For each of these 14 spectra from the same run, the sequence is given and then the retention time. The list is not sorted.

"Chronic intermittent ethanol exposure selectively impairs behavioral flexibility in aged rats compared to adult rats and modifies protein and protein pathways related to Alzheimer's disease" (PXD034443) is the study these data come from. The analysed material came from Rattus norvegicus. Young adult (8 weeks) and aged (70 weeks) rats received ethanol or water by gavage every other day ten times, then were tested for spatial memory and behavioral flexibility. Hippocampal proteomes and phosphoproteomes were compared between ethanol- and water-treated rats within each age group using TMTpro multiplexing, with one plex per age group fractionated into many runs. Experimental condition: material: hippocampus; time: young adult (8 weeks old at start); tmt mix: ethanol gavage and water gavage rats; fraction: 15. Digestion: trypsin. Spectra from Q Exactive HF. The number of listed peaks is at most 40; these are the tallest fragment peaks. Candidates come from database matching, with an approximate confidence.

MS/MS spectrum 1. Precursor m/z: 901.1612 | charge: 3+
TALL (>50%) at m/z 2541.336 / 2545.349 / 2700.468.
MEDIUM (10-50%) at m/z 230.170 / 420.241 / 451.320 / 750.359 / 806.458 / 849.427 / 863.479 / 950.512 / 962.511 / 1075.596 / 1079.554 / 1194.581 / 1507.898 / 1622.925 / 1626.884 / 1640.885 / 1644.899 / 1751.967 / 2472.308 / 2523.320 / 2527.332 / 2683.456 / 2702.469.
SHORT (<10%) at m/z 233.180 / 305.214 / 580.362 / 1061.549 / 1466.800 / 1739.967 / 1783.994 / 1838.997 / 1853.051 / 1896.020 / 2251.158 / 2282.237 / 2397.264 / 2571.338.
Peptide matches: {"(+304.21)-DSNEVLLK(+304.21)DESGPEEK(+304.21)": "99%"}
Marked peaks: 305.214 = intact tag, 420.241 = b1, 451.320 = y1, 580.362 = y2, 750.359 = b4, 806.458 = y4, 849.427 = b5, 863.479 = y5, 950.512 = y6, 962.511 = b6, 1075.596 = b7, 1079.554 = y7, 1194.581 = y8, 1507.898 = b8, 1622.925 = b9, 1626.884 = y9, 1739.967 = y10, 1751.967 = b10, 1838.997 = b11, 1853.051 = y11, 1896.020 = b12, 2251.158 = b15, 2282.237 = y15
RT (min): 53.4

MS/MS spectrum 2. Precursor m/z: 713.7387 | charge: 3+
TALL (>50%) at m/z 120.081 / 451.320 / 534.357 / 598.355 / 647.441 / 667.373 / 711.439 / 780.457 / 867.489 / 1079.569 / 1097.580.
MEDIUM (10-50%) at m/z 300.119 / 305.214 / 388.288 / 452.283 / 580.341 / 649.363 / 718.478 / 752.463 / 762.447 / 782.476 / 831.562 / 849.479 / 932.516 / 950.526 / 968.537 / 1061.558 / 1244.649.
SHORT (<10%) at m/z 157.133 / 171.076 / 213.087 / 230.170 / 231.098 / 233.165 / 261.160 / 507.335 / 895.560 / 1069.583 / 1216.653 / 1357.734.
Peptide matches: {"(+304.21)-FQSISTEFLALM(+15.99)K(+304.21)": "99%"}
Marked peaks: 120.081 = immonium F, 213.087 = internal-TE-18, 231.098 = internal-TE, 233.165 = internal-FL-28, 261.160 = internal-FL, 305.214 = intact tag, 451.320 = y1, 452.283 = b1, 534.357 = y2-64, 580.341 = b2, 598.355 = y2, 647.441 = y3-64, 649.363 = b3-18, 667.373 = b3, 711.439 = y3, 718.478 = y4-64, 752.463 = a4, 762.447 = b4-18, 780.457 = b4, 782.476 = y4, 831.562 = y5-64, 849.479 = b5-18, 867.489 = b5, 895.560 = y5, 950.526 = b6-18, 968.537 = b6, 1069.583 = a7, 1079.569 = b7-18, 1097.580 = b7, 1216.653 = a8, 1244.649 = b8, 1357.734 = b9
RT (min): 93.8

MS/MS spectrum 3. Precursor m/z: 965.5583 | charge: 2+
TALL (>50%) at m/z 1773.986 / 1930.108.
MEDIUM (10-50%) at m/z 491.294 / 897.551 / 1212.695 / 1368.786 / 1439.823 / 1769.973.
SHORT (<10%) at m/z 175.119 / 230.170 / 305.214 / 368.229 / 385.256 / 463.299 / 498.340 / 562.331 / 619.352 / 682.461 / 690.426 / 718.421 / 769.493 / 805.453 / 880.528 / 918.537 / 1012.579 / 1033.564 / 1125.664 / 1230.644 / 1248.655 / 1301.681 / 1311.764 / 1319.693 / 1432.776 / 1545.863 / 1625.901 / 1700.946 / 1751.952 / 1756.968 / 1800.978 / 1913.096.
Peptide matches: {"(+304.21)-WAGVSLDQSALLPLR": "99%"}
Marked peaks: 175.119 = y1, 305.214 = intact tag, 368.229 = y3-17, 385.256 = y3, 463.299 = a1, 491.294 = b1, 498.340 = y4, 562.331 = b2, 619.352 = b3, 682.461 = y6, 690.426 = a4, 718.421 = b4, 769.493 = y7, 805.453 = b5, 880.528 = y8-17, 897.551 = y8, 918.537 = b6, 1012.579 = y9, 1033.564 = b7, 1125.664 = y10, 1212.695 = y11, 1230.644 = b9-18, 1248.655 = b9, 1301.681 = b10-18, 1311.764 = y12, 1319.693 = b10, 1368.786 = y13, 1432.776 = b11, 1439.823 = y14, 1545.863 = b12, 1930.108 = prec
RT (min): 94.3

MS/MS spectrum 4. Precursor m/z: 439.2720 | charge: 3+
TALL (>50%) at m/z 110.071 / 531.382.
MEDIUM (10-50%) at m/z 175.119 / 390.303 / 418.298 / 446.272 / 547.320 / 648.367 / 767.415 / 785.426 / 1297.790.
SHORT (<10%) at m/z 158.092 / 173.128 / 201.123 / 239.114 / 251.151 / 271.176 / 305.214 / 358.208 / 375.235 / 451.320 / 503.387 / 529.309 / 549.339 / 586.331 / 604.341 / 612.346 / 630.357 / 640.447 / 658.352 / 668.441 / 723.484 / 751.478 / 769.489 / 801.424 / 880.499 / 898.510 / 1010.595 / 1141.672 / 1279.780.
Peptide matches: {"(+304.21)-LLHTTASLR": "99%"}
Marked peaks: 110.071 = immonium H, 158.092 = y1-17, 173.128 = internal-SL-28, 175.119 = y1, 201.123 = internal-SL, 239.114 = internal-HT, 251.151 = internal-LH, 271.176 = y2-17, 305.214 = intact tag, 358.208 = y3-17, 375.235 = y3, 390.303 = a1, 418.298 = b1, 446.272 = y4, 503.387 = a2, 529.309 = y5-18, 531.382 = b2, 547.320 = y5, 630.357 = y6-18, 640.447 = a3, 648.367 = y6, 668.441 = b3, 751.478 = b4-18, 767.415 = y7-18, 769.489 = b4, 785.426 = y7, 880.499 = y8-18, 898.510 = y8, 1010.595 = b7-18
RT (min): 41.1

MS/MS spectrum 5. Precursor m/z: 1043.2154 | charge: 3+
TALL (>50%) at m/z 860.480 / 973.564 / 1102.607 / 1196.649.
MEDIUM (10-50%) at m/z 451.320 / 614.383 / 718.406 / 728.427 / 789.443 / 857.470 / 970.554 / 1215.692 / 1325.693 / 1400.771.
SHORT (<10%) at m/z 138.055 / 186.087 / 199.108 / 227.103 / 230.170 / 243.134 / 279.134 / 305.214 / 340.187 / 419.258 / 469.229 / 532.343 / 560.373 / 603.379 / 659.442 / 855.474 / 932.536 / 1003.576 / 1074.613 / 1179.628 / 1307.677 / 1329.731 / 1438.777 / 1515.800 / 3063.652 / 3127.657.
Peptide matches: {"(+304.21)-NLADAAIEINADSSLEPELENYK(+304.21)": "99%"}
Marked peaks: 186.087 = internal-NA, 199.108 = internal-EP-28, 227.103 = internal-EP, 243.134 = internal-IE, 305.214 = intact tag, 340.187 = internal-LEP, 419.258 = b1, 451.320 = y1, 469.229 = internal-LEPE, 532.343 = b2, 603.379 = b3, 614.383 = y2, 718.406 = b4, 728.427 = y3, 789.443 = b5, 857.470 = y4, 860.480 = b6, 970.554 = y5, 973.564 = b7, 1074.613 = a8, 1102.607 = b8, 1179.628 = y7-17, 1196.649 = y7, 1215.692 = b9, 1307.677 = y8-18, 1325.693 = y8, 1329.731 = b10, 1400.771 = b11, 1438.777 = y9, 1515.800 = b12
RT (min): 92.0

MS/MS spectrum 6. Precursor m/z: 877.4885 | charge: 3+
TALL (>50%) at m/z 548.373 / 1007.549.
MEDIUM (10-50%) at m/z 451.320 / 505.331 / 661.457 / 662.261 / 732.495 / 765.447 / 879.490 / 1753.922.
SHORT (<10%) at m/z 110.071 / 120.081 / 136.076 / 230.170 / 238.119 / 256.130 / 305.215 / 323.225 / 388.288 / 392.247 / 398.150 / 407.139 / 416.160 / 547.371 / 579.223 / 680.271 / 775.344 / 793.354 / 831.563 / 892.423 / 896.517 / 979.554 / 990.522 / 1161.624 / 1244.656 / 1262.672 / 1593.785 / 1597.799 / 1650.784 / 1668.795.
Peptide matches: {"(+304.21)-SLPYNQPGTC(+57.02)YTLVALPK(+304.21)": "99%"}
Marked peaks: 136.076 = immonium Y, 238.119 = internal-PGT-18, 256.130 = internal-PGT, 305.215 = intact tag, 392.247 = b1, 416.160 = internal-PGTC(+57.02), 451.320 = y1, 505.331 = b2, 548.373 = y2, 579.223 = internal-PGTC(+57.02)Y, 661.457 = y3, 680.271 = internal-PGTC(+57.02)YT, 732.495 = y4, 765.447 = b4, 831.563 = y5, 879.490 = b5, 979.554 = a6, 990.522 = b6-17, 1007.549 = b6, 1161.624 = b8, 1244.656 = b9-18, 1262.672 = b9, 1668.795 = b12-18
RT (min): 85.7

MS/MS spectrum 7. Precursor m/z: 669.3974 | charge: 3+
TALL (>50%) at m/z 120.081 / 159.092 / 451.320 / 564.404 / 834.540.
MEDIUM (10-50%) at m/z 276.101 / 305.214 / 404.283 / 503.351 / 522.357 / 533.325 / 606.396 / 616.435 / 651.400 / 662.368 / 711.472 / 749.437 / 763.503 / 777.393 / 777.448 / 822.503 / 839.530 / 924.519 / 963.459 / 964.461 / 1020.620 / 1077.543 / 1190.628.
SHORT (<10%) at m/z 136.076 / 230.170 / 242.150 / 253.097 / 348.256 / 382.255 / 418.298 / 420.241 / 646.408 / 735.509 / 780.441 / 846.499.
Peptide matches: {"(+304.21)-VVLFAWM(+15.99)QFLK(+304.21)": "99%"}
Marked peaks: 120.081 = immonium F, 159.092 = immonium W, 276.101 = internal-M(+15.99)Q, 305.214 = intact tag, 404.283 = b1, 451.320 = y1, 503.351 = b2, 564.404 = y2, 616.435 = b3, 711.472 = y3, 735.509 = a4, 763.503 = b4, 822.503 = y4-17, 834.540 = b5, 839.530 = y4, 1020.620 = b6
RT (min): 104.3

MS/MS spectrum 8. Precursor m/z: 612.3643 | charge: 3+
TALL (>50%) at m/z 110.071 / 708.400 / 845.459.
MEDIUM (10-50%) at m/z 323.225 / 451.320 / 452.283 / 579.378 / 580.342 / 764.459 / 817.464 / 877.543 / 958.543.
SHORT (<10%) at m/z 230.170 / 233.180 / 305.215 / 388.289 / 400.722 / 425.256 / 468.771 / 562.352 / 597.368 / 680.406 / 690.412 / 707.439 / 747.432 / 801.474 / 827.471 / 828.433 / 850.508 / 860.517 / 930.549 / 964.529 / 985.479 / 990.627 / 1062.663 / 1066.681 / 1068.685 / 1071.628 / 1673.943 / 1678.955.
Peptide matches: {"(+304.21)-FQQHILGQQK(+304.21)": "99%"}
Marked peaks: 110.071 = immonium H, 305.215 = intact tag, 451.320 = y1, 452.283 = b1, 562.352 = y2-17, 579.378 = y2, 580.342 = b2, 680.406 = a3, 690.412 = y3-17, 707.439 = y3, 708.400 = b3, 747.432 = y4-17, 764.459 = y4, 817.464 = a4, 828.433 = b4-17, 845.459 = b4, 860.517 = y5-17, 877.543 = y5, 930.549 = a5, 958.543 = b5, 990.627 = y6, 1071.628 = b6
RT (min): 45.7

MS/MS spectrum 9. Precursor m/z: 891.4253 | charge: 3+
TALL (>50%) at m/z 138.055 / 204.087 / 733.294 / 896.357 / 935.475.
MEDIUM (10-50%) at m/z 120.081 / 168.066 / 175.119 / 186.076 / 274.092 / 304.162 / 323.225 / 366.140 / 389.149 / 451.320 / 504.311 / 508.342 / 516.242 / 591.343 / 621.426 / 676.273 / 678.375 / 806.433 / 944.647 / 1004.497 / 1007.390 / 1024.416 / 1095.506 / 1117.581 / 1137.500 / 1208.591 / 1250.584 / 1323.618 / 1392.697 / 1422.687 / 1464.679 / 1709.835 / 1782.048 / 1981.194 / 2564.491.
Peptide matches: {"(+304.21)-QASSQEC(+57.02)IDVLLQYGC(+57.02)PDER": "99%"}
Marked peaks: 175.119 = y1, 304.162 = y2, 389.149 = internal-C(+57.02)ID, 504.311 = b2, 516.242 = y4, 591.343 = b3, 676.273 = y5, 678.375 = b4, 733.294 = y6, 806.433 = b5, 896.357 = y7, 935.475 = b6, 1007.390 = y8-17, 1024.416 = y8, 1095.506 = b7, 1137.500 = y9, 1208.591 = b8, 1250.584 = y10, 1323.618 = b9, 1422.687 = b10, 1464.679 = y12
RT (min): 80.1

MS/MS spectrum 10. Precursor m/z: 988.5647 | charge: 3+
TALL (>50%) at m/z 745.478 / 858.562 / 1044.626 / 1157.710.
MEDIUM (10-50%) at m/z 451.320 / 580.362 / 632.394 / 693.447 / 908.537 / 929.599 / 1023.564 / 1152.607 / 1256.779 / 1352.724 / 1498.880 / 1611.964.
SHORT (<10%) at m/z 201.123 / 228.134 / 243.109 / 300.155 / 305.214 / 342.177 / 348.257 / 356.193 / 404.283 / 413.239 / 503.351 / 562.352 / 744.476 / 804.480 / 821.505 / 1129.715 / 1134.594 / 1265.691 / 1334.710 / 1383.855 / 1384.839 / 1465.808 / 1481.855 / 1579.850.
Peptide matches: {"(+304.21)-VVELLADIVQNISLEDSQIEK(+304.21)": "99%"}
Marked peaks: 201.123 = internal-IS, 228.134 = internal-VQ, 243.109 = internal-QN, 300.155 = internal-LAD, 305.214 = intact tag, 342.177 = internal-VQN, 356.193 = internal-QNI, 404.283 = b1, 413.239 = internal-LLAD, 451.320 = y1, 503.351 = b2, 562.352 = y2-18, 580.362 = y2, 632.394 = b3, 693.447 = y3, 745.478 = b4, 804.480 = y4-17, 821.505 = y4, 858.562 = b5, 908.537 = y5, 929.599 = b6, 1023.564 = y6, 1044.626 = b7, 1129.715 = a8, 1134.594 = y7-18, 1152.607 = y7, 1157.710 = b8, 1256.779 = b9, 1265.691 = y8, 1334.710 = y9-18, 1352.724 = y9, 1384.839 = b10, 1465.808 = y10, 1481.855 = b11-17, 1498.880 = b11, 1579.850 = y11, 1611.964 = b12
RT (min): 108.0

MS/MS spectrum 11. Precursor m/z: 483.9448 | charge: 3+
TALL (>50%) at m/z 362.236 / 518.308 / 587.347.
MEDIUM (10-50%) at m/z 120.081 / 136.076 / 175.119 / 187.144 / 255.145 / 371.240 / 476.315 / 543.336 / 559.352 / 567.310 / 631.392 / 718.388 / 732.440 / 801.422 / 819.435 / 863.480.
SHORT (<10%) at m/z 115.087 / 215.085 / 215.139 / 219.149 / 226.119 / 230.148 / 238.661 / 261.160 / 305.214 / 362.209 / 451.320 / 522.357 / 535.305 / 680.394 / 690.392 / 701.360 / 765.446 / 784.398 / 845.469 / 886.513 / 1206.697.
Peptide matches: {"(+304.21)-GPQMTLFVPR": "99%"}
Marked peaks: 120.081 = immonium F, 175.119 = y1, 187.144 = internal-TL-28, 215.139 = internal-TL, 226.119 = internal-PQ, 255.145 = y2-17, 261.160 = internal-LF, 305.214 = intact tag, 362.209 = internal-TLF, 362.236 = b1, 371.240 = y3, 518.308 = y4, 559.352 = a3, 587.347 = b3, 631.392 = y5, 690.392 = a4, 701.360 = b4-17, 718.388 = b4, 732.440 = y6, 801.422 = b5-18, 819.435 = b5, 845.469 = y7-18, 863.480 = y7
RT (min): 73.0

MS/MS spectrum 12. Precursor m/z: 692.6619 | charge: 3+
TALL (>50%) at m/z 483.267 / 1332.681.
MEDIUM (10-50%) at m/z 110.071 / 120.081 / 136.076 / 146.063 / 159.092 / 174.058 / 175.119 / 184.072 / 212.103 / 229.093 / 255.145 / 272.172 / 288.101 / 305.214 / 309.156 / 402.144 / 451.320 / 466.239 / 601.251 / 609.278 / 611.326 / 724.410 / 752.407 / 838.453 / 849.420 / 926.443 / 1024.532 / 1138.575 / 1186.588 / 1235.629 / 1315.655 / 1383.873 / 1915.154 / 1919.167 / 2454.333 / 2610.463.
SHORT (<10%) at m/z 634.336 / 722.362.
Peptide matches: {"(+42.01)-MNNLNDPPNWNIQPNPR": "99%"}
Marked peaks: 146.063 = a1, 159.092 = immonium W, 174.058 = b1, 175.119 = y1, 212.103 = internal-PN, 229.093 = internal-NN, 255.145 = y2-17, 272.172 = y2, 288.101 = b2, 309.156 = internal-PPN, 402.144 = b3, 466.239 = y4-17, 483.267 = y4, 609.278 = internal-PPNWN, 611.326 = y5, 722.362 = internal-PPNWNI, 724.410 = y6, 838.453 = y7, 1024.532 = y8, 1138.575 = y9, 1235.629 = y10, 1315.655 = y11-17, 1332.681 = y11
RT (min): 82.4

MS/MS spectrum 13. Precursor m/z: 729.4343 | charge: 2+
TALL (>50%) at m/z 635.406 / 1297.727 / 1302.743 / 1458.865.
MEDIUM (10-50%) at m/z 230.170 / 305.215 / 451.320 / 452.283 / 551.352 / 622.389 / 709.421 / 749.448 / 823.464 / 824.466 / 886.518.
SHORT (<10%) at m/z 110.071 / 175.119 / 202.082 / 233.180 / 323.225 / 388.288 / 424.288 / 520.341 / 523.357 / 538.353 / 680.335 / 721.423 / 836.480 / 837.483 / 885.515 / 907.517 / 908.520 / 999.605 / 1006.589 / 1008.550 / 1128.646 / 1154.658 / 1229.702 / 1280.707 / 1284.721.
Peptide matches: {"(+304.21)-FVASNPSK(+304.21)": "99%"}
Marked peaks: 305.215 = intact tag, 424.288 = a1, 451.320 = y1, 452.283 = b1, 520.341 = y2-18, 523.357 = a2, 538.353 = y2, 551.352 = b2, 622.389 = b3, 635.406 = y3, 709.421 = b4, 749.448 = y4, 823.464 = b5, 836.480 = y5, 907.517 = y6, 1006.589 = y7
RT (min): 46.6

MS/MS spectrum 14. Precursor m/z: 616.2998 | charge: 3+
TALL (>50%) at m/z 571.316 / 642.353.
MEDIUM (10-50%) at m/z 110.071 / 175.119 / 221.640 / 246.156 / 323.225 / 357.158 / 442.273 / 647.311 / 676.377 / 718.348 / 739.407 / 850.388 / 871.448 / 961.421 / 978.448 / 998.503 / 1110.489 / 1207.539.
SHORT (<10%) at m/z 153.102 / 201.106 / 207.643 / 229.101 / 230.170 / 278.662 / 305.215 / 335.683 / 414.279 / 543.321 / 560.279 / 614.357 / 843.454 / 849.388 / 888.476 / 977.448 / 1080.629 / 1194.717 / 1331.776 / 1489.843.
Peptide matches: {"(+304.21)-HEAPMQMASAQDAR": "99%"}
Marked peaks: 110.071 = immonium H, 175.119 = y1, 201.106 = internal-PM-28, 221.640 = b1^2, 229.101 = internal-PM, 246.156 = y2, 305.215 = intact tag, 357.158 = internal-PMQ, 414.279 = a1, 442.273 = b1, 543.321 = a2, 560.279 = y5, 571.316 = b2, 614.357 = a3, 642.353 = b3, 647.311 = y6, 718.348 = y7, 739.407 = b4, 849.388 = y8, 977.448 = y9, 998.503 = b6
RT (min): 30.0